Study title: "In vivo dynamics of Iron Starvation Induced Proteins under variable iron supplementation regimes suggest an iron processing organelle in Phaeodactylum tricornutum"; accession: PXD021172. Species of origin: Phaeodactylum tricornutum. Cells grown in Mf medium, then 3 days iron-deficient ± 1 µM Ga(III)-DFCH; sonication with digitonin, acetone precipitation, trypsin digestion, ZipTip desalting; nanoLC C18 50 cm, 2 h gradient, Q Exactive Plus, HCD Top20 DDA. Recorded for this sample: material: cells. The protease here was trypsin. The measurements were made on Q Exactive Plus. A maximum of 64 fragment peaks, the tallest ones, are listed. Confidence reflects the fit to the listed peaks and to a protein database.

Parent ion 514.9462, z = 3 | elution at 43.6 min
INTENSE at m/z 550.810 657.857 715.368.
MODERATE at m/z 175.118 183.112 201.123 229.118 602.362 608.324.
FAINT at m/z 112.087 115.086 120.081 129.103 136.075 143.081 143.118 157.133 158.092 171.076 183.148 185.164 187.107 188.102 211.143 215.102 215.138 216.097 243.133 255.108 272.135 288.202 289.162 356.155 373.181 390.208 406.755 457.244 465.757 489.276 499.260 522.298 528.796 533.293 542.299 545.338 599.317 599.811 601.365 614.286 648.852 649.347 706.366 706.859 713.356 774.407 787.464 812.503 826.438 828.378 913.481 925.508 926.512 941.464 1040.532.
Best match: LDVDGLRGDIVTNR
Posterior probability: 0.99
Modifications: none
Chemical formula: C64H111N21O23
Calculated monoisotopic mass: 1541.8162 Da
Bond coverage: 13 of 13
Protein: Mg-protoporphyrin IX chelatase (chlI, A0A6B9XTZ5)
Species: Phaeodactylum tricornutum
Observed mass: 1541.817 Da
Residues the ladder does not order: none
Ion assignments: y1 = 175.118, y2 = 289.162, y3 = 390.208, y4 = 489.276, y5 = 602.362, y7 = 774.407, y8++ = 465.757, y9++ = 522.298, y10++ = 550.810, y11++ = 608.324, y12++ = 657.857, y13++ = 715.368, b2 = 229.118, b8 = 826.438, b9 = 941.464, y1-NH3 = 158.092, y2-NH3 = 272.135, y3-NH3 = 373.181, y8-NH3 = 913.481, y8-NH3++ = 457.244, y10-NH3++ = 542.299, y11-H2O++ = 599.317, y11-NH3++ = 599.811, y12-H2O++ = 648.852, y12-NH3++ = 649.347, y13-H2O++ = 706.366, y13-NH3++ = 706.859, a2 = 201.123, internal-DV-CO = 187.107, internal-TN-CO = 188.102, internal-DV = 215.102, internal-TN = 216.097, immonium R-NH3 = 112.087